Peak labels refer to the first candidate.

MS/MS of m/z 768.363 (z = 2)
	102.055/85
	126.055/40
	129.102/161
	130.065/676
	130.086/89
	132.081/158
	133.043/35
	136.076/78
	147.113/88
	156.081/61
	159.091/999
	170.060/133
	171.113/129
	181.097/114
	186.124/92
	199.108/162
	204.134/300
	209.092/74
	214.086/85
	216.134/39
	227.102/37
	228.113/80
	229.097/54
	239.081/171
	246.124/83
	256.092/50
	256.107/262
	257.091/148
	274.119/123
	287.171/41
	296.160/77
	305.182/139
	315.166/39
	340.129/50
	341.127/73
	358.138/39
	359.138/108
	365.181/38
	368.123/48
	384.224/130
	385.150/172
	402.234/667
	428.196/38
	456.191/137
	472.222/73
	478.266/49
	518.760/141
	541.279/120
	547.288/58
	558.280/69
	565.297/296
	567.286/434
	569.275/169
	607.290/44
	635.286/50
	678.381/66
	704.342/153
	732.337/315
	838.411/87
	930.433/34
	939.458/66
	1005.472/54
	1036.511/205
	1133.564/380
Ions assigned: y1 +K (147.113) | y2 +G (204.134) | y3 +T (305.182) | y4 +P (402.234) | y5 +Y (565.297) | y6 +I (678.381) | y7 +C(cam) (838.411) | y8 +T (939.458) | y9 +P (1036.511) | y9^2 (518.760) | y10 +P (1133.564) | y10^2 (567.286) | b2 +WS (274.119) | y1-H2O (129.102) | y1-NH3 (130.086) | y2-H2O (186.124) | y3-H2O (287.171) | y4-H2O (384.224) | y5-H2O (547.288) | y10-H2O^2 (558.280) | b2-H2O (256.107) | b3-H2O (385.150) | a2 (246.124) | int(PT-CO) (171.113) | int(PT-H2O) (181.097) | int(PT) (199.108) | int(EP-H2O) (209.092) | int(EP) (227.102) | int(PPT) (296.160) | int(PTC(cam)-H2O) (341.127) | int(PTC(cam)) (359.138) | int(PPTC(cam)) (456.191) | int(PTC(cam)I) (472.222) | int(PPTC(cam)I) (569.275) | int(PTC(cam)IY) (635.286) | int(PPTC(cam)IY) (732.337) | immonium E (102.055) | immonium C(cam) (133.043) | immonium Y (136.076) | immonium W (159.091)
Leading candidate: WSEPPTC(cam)IYPTGK (0.99)
Matched intensity: 74%
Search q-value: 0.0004
Organism: Mus musculus
Residues the ladder does not order: W1-S2

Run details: Organism: Mus musculus. Experimental condition: strain: CD1; material: plasma; extract: heparin-bound fraction; health: normal pancreas. Protease for the digest: trypsin. The instrument used was Q Exactive.